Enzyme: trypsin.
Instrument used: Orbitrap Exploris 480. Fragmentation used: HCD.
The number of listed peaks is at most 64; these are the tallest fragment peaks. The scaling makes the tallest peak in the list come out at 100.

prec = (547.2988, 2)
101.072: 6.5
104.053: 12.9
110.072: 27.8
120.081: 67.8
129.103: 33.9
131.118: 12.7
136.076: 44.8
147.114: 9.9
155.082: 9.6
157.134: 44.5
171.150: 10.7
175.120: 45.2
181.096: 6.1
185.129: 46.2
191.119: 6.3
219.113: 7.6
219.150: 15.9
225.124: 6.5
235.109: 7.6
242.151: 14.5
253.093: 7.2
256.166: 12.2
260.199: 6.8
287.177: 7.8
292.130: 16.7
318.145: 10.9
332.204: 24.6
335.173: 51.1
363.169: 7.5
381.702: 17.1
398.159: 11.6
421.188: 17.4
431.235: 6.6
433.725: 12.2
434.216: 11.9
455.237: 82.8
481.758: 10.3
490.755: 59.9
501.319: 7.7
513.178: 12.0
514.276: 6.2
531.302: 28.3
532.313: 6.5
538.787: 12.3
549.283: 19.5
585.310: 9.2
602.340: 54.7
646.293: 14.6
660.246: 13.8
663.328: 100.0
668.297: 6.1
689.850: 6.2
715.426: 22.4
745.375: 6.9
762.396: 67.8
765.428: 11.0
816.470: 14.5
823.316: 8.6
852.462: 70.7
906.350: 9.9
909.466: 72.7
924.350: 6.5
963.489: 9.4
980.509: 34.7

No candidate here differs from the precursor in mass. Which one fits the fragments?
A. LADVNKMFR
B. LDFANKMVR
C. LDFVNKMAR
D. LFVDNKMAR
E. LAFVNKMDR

Choice E (LAFVNKMDR).

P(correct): 99%
Matched peaks:
ion	m/z
y1 +R	175.12
y3 +MD	421.19
y4 +K	549.28
y5 +N	663.33
y6 +V	762.40
y6(2+)	381.70
y7 +F	909.47
y7(2+)	455.24
y8 +A	980.51
y8(2+)	490.76
b2 +LA	185.13
y6-NH3	745.38
a2	157.13
precursor-NH3(2+)	538.79
int AF-CO	191.12
int AF	219.11
M immonium	104.05
F immonium	120.08
Likely co-fragmented peptide: MEHDFYTLANNKR/3 at m/z 546.93, with b4 513.18, y4 531.30, y5 602.34, b5 660.25, y6 715.43, y7 816.47, b6 823.32